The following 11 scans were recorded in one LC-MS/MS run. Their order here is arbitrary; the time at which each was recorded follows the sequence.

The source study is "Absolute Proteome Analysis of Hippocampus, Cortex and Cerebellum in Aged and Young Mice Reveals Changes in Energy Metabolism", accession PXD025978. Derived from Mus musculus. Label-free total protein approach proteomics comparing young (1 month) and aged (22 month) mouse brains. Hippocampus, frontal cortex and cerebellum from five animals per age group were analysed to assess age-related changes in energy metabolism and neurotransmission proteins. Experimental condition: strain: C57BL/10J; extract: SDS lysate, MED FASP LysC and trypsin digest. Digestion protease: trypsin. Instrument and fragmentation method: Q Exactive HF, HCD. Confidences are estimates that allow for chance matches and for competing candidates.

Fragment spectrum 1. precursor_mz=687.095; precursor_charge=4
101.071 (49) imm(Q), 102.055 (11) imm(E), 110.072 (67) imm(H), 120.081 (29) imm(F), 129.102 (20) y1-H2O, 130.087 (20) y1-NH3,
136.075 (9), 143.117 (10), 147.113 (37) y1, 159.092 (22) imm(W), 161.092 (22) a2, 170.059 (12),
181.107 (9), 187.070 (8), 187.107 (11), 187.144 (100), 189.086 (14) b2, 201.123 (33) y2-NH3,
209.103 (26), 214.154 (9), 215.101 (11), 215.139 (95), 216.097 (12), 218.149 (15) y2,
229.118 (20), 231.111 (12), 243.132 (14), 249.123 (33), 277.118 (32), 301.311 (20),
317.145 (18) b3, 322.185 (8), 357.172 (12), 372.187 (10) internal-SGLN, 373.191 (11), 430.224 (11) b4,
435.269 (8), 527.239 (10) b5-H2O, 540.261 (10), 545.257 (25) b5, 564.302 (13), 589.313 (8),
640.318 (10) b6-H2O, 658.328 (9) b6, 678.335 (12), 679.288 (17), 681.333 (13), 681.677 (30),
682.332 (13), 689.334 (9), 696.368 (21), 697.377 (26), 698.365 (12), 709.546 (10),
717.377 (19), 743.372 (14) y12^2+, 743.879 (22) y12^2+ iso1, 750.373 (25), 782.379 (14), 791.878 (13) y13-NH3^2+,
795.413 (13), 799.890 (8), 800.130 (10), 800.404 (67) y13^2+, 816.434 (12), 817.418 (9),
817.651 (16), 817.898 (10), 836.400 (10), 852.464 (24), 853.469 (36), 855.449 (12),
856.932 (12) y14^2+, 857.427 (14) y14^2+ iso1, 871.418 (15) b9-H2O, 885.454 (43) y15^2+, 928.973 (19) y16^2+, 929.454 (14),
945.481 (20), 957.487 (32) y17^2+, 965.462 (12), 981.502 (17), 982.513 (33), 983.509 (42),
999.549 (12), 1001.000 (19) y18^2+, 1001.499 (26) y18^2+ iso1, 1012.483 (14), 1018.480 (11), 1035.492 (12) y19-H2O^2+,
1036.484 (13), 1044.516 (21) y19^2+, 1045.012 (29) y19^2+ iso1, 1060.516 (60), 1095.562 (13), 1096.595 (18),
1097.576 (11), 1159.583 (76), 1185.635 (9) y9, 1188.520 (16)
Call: TSQIDISSGSGLNDGQWHEVRFLAK
Estimated probability: 99%
Probably co-isolated: TLVDEVQELEAK/2 at m/z 687.36, with 215.139 -> b2; 589.313 -> y5; 717.377 -> y6; 945.481 -> y8; 1060.516 -> y9; 1159.583 -> y10
Retention time: 80.2 min

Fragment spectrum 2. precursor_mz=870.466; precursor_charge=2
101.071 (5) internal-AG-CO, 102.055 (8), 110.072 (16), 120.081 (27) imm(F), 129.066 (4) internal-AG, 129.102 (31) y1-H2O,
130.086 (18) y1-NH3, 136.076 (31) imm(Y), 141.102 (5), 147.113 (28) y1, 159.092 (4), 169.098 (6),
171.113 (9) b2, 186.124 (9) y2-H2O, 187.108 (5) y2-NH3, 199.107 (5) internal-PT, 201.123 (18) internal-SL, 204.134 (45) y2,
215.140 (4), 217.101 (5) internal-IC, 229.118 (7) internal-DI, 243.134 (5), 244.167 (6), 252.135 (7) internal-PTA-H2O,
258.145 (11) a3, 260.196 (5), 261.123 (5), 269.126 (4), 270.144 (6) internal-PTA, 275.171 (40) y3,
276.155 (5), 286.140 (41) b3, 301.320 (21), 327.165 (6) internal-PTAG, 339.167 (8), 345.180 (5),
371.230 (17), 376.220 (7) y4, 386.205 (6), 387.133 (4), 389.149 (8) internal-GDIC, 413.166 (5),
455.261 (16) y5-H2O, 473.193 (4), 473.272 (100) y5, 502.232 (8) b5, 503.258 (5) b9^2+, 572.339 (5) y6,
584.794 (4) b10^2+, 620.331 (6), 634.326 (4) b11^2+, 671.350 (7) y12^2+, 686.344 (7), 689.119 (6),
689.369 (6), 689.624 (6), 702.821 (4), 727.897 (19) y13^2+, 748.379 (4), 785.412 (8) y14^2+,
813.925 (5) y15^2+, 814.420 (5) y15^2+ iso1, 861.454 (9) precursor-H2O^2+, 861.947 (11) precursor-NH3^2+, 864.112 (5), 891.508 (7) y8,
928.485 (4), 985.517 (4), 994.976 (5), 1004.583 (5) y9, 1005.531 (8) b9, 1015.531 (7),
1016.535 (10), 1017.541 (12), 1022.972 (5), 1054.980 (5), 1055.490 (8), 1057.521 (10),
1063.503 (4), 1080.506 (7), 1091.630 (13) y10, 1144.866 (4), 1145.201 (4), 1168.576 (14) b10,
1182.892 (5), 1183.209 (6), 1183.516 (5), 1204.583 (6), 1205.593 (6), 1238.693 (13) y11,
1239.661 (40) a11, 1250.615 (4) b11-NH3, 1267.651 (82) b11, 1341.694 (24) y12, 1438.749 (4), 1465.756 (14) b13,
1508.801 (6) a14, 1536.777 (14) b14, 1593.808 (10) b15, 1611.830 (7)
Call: LGDICFSLRYVPTAGK
Estimated probability: 90%
Retention time: 90.3 min

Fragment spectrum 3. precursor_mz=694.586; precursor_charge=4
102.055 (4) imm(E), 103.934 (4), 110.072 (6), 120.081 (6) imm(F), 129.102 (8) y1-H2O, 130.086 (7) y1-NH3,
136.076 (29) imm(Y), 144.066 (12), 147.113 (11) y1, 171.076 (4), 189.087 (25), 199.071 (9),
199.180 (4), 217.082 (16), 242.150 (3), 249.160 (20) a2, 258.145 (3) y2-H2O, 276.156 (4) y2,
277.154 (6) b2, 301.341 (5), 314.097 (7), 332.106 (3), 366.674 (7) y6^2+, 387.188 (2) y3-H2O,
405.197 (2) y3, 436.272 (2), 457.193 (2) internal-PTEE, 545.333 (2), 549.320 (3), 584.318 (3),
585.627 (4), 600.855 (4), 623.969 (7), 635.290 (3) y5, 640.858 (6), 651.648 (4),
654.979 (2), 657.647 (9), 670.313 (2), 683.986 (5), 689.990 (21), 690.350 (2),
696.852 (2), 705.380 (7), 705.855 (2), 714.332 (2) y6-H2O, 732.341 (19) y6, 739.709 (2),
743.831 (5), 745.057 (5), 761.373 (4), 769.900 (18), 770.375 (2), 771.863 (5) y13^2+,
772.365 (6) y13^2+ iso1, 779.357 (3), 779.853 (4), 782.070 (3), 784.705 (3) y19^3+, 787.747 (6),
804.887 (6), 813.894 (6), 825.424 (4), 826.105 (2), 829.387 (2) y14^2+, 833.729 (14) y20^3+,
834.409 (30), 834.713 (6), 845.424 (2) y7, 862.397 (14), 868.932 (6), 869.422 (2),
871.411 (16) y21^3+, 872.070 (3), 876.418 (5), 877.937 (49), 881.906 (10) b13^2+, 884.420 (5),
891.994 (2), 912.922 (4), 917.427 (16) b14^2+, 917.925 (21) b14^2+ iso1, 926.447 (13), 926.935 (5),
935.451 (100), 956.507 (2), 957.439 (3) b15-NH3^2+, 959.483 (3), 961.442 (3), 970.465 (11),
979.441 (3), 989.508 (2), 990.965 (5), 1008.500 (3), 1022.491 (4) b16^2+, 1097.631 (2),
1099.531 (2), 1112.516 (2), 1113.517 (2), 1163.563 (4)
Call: YLFYRFLDDEREDAPLPTEEEK
Estimated probability: 99%
Retention time: 89.4 min

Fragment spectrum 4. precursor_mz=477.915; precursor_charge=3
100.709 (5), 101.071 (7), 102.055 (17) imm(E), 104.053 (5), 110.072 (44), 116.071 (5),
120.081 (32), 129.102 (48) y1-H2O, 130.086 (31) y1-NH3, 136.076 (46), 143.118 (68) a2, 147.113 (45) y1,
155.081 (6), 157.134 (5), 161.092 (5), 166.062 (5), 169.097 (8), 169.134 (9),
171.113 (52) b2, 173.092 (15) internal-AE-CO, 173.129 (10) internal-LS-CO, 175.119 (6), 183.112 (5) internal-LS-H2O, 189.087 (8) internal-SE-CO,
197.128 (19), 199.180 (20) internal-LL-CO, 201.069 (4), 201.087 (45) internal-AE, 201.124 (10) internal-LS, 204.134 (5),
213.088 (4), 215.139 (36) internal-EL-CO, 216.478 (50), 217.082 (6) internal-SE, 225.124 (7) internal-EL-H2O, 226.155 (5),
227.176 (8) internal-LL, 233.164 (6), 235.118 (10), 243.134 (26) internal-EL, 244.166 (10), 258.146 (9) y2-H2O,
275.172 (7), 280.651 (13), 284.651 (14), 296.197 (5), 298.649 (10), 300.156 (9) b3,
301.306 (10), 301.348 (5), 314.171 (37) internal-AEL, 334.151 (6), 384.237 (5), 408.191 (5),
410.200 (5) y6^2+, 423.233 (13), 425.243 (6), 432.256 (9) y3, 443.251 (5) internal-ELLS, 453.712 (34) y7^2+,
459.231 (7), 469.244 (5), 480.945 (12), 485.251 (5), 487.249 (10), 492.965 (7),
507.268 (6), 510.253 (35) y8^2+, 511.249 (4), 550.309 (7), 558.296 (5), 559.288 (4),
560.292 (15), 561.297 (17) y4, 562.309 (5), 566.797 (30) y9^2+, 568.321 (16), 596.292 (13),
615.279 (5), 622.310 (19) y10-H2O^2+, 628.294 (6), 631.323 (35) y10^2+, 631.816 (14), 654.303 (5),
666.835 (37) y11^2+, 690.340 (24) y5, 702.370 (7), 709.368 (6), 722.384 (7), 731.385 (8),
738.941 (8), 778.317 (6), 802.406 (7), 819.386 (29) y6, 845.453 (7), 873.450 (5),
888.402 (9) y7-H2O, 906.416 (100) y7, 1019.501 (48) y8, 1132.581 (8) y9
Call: VAELLSEEEREK
Estimated probability: 99%
Retention time: 39.7 min

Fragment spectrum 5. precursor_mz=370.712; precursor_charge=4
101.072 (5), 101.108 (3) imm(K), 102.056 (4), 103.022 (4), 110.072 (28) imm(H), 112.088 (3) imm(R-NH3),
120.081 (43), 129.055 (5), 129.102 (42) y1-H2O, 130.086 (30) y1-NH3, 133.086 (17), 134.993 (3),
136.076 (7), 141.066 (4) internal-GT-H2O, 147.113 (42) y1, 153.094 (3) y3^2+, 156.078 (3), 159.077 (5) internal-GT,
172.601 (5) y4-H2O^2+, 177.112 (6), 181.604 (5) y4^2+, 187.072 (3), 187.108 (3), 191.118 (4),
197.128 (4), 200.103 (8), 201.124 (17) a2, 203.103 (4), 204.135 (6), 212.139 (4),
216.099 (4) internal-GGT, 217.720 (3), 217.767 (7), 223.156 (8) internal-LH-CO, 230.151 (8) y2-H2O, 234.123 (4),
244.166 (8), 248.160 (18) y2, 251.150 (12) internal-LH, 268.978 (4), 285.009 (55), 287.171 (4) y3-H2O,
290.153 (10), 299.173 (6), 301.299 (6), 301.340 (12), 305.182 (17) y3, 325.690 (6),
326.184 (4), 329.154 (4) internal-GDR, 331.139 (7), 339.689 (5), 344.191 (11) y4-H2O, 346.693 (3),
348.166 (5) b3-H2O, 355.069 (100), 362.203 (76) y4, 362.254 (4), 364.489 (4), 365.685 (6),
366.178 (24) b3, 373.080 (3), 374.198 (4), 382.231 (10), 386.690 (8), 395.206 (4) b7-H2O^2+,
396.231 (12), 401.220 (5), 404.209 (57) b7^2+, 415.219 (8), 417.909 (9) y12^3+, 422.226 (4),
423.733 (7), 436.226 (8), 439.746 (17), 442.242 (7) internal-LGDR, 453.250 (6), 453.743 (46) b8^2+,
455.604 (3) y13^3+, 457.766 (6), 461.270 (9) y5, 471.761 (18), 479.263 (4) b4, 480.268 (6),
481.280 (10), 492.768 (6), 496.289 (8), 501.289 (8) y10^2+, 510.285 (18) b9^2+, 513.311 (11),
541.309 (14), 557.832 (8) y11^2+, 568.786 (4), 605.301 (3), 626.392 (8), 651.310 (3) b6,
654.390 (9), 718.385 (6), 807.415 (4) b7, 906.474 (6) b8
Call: DLHLGDRVLVGGTK
Estimated probability: 99%
Retention time: 57.2 min

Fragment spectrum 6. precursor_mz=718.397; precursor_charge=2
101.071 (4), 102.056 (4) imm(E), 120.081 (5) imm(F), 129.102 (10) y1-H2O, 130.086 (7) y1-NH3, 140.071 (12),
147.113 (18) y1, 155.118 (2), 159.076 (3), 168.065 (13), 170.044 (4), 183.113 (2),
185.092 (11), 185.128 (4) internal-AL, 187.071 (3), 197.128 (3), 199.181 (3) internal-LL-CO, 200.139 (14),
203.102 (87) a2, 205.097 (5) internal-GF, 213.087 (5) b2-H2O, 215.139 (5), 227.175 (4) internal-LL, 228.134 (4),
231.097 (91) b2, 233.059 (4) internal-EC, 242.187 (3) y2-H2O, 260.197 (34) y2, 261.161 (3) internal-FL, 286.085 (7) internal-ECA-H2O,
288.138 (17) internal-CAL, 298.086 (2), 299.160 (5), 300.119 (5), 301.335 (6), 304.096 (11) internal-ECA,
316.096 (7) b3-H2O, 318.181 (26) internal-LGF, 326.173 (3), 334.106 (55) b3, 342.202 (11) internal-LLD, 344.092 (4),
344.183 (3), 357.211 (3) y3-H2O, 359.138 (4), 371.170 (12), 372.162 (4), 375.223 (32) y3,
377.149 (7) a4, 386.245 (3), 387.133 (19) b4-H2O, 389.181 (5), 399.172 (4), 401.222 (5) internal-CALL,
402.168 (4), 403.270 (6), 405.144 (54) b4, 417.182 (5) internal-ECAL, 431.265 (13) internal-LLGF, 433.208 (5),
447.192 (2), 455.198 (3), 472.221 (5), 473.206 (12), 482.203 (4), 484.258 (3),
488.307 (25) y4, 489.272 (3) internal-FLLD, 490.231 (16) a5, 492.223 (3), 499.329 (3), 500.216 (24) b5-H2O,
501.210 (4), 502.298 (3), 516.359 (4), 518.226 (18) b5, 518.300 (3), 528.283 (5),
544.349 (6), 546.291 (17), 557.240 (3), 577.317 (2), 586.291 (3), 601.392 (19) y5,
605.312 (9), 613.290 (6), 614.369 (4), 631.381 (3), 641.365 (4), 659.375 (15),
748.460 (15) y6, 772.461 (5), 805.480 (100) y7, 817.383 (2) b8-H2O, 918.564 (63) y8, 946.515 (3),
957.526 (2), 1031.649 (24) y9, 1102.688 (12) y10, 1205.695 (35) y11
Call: TECALLGFLLDLK
Estimated probability: 99%
Retention time: 106.1 min

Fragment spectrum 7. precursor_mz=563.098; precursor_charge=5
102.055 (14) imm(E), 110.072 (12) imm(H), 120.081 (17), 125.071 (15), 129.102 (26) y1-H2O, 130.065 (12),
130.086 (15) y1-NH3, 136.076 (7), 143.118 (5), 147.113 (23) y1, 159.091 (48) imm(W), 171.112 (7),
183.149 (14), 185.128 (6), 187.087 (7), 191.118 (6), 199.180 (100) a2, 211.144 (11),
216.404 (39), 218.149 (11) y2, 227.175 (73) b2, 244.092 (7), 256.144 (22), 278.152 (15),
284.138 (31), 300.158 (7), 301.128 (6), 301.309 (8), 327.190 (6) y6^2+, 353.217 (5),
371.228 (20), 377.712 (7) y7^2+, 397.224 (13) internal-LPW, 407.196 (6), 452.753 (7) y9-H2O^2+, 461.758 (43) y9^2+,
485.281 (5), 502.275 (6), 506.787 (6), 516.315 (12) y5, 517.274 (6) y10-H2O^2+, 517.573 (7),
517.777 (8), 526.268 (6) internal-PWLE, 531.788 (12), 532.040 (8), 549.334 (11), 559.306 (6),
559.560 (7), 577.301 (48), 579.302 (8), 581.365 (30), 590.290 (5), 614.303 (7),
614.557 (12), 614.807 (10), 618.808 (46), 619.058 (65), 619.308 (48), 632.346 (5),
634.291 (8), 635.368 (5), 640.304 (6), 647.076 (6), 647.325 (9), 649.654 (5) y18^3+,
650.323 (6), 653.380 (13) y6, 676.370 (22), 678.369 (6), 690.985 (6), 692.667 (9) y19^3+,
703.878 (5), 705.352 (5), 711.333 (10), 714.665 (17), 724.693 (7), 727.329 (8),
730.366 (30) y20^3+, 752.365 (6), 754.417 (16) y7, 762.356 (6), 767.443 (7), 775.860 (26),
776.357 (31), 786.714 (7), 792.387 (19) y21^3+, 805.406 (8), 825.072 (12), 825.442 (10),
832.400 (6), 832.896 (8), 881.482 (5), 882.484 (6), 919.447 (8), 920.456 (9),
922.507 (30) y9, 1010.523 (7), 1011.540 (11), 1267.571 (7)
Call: LLLPWLEARIHEGCEEPATHNALAK
Estimated probability: 99%
Probably co-isolated: KLEPIWNEVGLEMK/3 at m/z 562.64, with 278.152 -> y2; 371.228 -> b3; 407.196 -> y3; 577.301 -> y5; 581.365 -> b5; 676.370 -> y6; 767.443 -> b6; 805.406 -> y7; 881.482 -> b7; 1010.523 -> b8
Retention time: 90.2 min

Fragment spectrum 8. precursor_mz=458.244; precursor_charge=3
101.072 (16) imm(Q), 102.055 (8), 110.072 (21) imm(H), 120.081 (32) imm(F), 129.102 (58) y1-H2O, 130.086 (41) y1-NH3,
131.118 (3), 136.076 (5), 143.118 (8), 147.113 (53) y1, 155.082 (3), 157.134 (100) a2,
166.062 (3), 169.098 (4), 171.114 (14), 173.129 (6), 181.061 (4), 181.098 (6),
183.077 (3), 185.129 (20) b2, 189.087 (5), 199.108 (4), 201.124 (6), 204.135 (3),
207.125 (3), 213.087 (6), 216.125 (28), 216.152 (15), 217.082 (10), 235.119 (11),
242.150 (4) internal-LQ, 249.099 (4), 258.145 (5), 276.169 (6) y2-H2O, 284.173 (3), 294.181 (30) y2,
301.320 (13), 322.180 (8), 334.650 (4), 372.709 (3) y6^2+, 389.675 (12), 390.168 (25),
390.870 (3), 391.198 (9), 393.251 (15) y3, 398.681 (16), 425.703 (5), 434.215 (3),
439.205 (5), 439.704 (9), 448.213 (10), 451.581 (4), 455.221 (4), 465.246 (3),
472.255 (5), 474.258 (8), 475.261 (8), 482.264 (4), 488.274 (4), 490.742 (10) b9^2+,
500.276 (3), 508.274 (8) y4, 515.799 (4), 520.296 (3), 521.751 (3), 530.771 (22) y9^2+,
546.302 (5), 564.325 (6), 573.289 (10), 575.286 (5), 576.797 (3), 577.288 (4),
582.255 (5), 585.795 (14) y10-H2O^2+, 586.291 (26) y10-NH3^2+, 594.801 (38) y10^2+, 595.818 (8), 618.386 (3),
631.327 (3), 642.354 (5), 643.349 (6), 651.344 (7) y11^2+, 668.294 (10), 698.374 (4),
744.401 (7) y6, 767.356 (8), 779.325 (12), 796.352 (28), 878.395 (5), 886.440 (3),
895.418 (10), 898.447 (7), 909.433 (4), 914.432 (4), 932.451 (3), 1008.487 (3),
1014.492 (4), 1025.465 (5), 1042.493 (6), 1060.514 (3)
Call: ALQCGRHVDVFK
Estimated probability: 99%
Retention time: 38.6 min

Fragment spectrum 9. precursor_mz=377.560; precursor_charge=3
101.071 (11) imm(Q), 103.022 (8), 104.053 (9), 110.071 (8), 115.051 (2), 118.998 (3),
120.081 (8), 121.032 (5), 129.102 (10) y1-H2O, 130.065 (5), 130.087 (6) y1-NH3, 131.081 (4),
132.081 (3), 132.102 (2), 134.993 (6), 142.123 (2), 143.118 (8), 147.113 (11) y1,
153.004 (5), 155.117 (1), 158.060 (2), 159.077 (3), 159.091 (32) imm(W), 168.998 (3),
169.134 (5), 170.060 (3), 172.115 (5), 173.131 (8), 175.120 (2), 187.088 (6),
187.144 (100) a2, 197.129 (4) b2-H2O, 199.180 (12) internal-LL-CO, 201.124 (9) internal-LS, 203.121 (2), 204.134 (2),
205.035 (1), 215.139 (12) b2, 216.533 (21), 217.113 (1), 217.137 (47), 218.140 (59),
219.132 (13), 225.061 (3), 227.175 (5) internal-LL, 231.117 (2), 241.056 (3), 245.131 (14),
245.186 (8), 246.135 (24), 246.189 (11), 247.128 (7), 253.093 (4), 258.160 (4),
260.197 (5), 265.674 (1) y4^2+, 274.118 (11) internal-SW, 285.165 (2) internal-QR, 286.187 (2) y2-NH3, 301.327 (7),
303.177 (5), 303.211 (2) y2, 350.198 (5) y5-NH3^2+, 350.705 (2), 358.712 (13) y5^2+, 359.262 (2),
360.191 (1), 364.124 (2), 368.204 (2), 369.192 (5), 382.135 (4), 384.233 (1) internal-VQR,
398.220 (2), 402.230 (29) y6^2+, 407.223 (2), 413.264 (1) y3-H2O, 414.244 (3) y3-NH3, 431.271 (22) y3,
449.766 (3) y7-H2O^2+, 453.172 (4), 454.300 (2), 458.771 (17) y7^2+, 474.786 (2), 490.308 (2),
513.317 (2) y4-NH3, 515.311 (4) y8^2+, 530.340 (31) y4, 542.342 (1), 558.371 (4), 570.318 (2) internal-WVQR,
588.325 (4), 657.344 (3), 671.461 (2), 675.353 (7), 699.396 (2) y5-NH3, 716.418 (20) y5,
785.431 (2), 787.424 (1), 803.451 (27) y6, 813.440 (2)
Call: TLLSWVQRK
Estimated probability: 99%
Retention time: 62.4 min

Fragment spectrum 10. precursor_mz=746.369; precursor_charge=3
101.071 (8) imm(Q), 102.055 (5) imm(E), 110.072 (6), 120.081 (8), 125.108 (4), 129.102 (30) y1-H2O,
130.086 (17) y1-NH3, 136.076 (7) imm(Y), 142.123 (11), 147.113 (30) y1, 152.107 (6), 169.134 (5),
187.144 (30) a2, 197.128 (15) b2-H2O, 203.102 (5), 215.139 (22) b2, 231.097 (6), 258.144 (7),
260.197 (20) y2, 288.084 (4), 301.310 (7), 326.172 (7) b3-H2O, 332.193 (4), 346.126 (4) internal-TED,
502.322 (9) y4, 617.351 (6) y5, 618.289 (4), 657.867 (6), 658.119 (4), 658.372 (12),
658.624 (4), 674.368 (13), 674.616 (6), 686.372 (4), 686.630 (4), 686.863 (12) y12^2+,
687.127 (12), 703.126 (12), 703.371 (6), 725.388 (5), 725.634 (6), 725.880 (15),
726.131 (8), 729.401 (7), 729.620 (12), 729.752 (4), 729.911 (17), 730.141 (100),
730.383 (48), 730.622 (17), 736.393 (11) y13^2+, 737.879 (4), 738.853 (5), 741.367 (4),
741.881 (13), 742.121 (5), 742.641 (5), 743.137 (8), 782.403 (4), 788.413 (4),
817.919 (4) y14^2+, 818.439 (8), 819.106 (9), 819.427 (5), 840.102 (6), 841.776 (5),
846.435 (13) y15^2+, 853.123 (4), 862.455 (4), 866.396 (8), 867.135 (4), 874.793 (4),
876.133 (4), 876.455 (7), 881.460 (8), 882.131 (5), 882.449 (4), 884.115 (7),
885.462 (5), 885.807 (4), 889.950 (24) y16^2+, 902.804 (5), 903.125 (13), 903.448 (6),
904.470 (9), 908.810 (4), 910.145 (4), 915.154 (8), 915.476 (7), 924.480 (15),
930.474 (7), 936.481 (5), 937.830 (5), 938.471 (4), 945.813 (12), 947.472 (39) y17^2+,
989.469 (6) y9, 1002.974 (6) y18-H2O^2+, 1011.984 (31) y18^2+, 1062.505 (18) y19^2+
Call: LTEDSGYVRVQGEADDLEIK
Estimated probability: 99%
Retention time: 66.9 min

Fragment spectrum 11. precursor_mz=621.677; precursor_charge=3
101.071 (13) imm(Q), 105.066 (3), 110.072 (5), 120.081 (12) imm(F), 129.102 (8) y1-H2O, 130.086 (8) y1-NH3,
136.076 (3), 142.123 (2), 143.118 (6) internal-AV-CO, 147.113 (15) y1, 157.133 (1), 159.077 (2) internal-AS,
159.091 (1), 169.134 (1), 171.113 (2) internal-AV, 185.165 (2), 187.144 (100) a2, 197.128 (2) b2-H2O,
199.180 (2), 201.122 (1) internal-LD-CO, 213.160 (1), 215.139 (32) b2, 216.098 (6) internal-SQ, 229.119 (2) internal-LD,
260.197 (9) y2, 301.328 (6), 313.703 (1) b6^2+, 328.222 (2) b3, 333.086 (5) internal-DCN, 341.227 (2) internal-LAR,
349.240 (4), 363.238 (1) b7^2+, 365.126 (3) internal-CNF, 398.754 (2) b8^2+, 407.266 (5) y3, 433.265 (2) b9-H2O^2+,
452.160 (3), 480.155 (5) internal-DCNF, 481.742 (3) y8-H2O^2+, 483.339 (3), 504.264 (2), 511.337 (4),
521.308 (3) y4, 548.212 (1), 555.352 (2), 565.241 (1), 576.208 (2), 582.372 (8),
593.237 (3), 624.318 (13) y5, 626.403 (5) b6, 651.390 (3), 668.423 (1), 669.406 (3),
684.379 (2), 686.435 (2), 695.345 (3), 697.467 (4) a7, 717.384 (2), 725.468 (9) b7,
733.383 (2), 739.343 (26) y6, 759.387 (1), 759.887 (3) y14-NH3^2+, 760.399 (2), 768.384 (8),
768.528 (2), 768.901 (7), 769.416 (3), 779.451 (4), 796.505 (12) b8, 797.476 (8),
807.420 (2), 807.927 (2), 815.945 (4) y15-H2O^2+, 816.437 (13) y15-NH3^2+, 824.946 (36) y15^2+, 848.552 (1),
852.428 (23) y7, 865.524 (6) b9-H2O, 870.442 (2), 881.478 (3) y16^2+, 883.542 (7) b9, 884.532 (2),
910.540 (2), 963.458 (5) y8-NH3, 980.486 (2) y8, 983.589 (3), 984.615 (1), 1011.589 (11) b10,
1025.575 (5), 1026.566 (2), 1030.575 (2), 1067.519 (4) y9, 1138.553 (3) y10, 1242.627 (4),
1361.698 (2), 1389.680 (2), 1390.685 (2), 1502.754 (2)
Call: TLLARAVASQLDCNFLK
Estimated probability: 99%
Retention time: 96.6 min